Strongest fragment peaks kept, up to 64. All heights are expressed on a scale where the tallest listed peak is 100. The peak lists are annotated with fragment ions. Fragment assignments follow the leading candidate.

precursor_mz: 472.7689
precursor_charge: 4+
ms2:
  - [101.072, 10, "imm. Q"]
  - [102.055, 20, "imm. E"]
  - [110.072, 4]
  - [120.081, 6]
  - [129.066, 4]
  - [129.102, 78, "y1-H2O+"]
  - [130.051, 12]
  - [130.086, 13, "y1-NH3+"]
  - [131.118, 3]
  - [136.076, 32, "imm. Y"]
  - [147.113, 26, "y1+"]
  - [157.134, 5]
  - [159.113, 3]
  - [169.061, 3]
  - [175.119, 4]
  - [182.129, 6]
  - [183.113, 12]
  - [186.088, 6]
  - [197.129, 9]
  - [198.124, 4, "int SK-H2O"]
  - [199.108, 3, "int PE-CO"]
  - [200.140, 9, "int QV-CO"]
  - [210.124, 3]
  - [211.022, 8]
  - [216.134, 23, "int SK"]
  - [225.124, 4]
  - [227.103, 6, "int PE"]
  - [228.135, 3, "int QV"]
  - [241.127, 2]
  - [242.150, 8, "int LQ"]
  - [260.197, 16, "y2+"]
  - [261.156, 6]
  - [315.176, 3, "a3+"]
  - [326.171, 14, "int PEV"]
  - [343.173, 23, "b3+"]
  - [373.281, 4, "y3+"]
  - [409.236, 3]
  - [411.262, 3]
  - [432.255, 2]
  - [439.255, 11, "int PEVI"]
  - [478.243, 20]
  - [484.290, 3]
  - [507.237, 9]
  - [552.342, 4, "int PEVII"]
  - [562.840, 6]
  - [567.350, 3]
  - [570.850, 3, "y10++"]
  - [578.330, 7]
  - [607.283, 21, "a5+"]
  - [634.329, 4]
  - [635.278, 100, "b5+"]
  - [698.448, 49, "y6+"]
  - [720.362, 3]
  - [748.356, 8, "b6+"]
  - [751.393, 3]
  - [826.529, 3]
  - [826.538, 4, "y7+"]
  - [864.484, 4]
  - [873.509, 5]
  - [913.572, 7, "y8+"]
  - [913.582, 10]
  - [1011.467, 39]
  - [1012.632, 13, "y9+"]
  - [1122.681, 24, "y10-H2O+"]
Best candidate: REGYELQVSKPEVIIK
Posterior probability: 0.99
Modifications: none
Chemical formula: C85H142N22O26
Monoisotopic mass: 1887.0466 Da
Error: -0.0 ppm
Cleavages seen: 10 of 15
Protein match: Large ribosomal subunit assembly factor BipA (bipA, O07631)
Organism: Bacillus subtilis
Observed mass: 1887.046 Da

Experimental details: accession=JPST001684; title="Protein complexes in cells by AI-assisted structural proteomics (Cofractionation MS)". Species: Bacillus subtilis subsp. subtilis str. 168. The enzyme used for digestion was trypsin. Instrument for these spectra: Q Exactive.